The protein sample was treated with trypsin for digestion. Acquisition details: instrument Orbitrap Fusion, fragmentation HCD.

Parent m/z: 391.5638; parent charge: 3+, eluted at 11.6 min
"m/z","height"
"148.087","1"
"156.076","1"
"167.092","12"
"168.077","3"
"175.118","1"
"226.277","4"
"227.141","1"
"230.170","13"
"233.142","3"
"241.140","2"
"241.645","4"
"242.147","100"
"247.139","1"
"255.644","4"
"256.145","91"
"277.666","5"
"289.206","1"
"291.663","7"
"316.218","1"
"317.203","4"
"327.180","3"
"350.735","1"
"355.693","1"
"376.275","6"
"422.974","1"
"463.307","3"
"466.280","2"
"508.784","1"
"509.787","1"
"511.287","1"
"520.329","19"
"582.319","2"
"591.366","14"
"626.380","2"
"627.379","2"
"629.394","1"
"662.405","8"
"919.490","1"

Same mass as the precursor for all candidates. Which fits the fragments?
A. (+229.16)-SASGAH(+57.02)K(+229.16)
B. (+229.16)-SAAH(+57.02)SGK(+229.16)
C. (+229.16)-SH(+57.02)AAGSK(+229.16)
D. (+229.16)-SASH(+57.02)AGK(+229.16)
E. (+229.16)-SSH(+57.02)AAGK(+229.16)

C - (+229.16)-SH(+57.02)AAGSK(+229.16).

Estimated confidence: probable
Fragment ions:
- 256.145: b2 2+
- 520.329: y3
- 591.366: y4
- 230.170: whole tag
- 662.405: y5
- 291.663: b3 2+
- 376.275: y1
- 317.203: b1
- 463.307: y2
- 327.180: b4 2+
- 582.319: b3
- 289.206: a1
- 355.693: b5 2+
- 511.287: b2
- 247.139: b2-H2O 2+